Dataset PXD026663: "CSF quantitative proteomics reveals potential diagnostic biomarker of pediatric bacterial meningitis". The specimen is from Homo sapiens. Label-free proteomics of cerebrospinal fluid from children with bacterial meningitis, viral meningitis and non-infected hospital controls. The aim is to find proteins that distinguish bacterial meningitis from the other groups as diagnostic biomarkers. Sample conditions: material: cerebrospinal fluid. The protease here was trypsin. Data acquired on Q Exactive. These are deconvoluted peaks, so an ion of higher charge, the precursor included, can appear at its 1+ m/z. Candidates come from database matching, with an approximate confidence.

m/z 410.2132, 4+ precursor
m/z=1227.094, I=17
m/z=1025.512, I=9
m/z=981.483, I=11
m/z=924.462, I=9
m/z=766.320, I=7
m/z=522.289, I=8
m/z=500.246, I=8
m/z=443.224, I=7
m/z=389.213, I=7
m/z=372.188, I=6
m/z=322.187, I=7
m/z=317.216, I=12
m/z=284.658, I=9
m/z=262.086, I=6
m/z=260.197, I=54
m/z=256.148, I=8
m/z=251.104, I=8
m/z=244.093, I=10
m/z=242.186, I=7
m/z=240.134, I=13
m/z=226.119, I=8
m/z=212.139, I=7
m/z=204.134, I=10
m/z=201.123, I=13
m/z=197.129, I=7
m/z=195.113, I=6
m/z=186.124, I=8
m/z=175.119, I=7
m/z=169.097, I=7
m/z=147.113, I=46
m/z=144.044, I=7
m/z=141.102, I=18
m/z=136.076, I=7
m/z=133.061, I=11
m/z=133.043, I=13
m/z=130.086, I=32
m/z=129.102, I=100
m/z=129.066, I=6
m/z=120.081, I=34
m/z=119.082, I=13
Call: [+57.0215]-AKDQLTC[+57.0215]NKFDLK
Conf.: 0.80
Other possibilities: AK[+57.0215]DQLTC[+57.0215]NKFDLK (prob. 0.05)
Protein: Complement C3 (C3, P01024)
Precursor neutral mass: 1636.824 Da
Interpreted peaks for the first candidate:
129.102 y1-H2O
260.197 y2
147.113 y1
120.081 b2-H2O++
130.086 y1-NH3
240.134 b2-NH3
133.043 imm C(cam)
1025.512 y8
924.462 y7
500.246 b4
522.289 y4
242.186 y2-H2O
372.188 b3
129.066 b1